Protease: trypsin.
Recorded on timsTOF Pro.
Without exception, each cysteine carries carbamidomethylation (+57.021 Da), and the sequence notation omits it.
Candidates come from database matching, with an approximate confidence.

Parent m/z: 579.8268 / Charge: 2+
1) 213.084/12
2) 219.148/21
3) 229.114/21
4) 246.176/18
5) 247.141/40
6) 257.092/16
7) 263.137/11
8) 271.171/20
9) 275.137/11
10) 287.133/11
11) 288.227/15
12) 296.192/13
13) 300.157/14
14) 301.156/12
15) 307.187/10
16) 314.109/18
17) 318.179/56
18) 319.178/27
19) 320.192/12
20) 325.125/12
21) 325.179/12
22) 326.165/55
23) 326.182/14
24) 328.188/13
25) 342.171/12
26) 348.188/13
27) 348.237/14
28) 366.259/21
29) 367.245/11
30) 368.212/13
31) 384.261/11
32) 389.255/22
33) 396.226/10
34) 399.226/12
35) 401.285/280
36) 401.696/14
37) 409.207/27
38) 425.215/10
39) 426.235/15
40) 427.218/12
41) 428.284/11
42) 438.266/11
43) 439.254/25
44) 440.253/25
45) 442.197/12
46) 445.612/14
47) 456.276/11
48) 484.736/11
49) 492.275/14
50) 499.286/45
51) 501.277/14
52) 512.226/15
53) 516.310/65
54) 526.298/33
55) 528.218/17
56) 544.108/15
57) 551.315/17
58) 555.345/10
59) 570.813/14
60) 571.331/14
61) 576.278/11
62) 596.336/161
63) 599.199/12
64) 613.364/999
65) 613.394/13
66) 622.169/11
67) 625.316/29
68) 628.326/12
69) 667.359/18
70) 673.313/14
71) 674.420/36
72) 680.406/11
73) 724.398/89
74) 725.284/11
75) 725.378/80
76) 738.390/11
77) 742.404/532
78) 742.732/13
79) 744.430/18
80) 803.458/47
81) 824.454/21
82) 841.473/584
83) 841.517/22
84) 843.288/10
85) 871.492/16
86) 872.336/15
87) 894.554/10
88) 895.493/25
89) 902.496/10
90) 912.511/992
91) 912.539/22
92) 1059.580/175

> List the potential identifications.
VFAVEPDLIR (confidence 99%)

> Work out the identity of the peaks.
213.084: int(PD); 219.148: a2; 247.141: b2; 307.187: y5(2+); 318.179: b3; 384.261: y3-NH3; 401.285: y3; 439.254: int(PDLI); 499.286: y4-NH3; 516.310: y4; 596.336: y5-NH3; 613.364: y5; 724.398: y6-H2O; 725.378: y6-NH3; 742.404: y6; 824.454: y7-NH3; 841.473: y7; 912.511: y8; 1059.580: y9

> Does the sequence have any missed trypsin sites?
Count: 0.

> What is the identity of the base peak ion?
The ion y5 accounts for m/z 613.364: the last 5 residues (PDLIR), charge 1+.

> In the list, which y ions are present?
y3, y4, y5, y6, y7, y8 and y9.

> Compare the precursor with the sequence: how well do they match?
The calculated m/z is 579.8295, so the error is -4.7 ppm.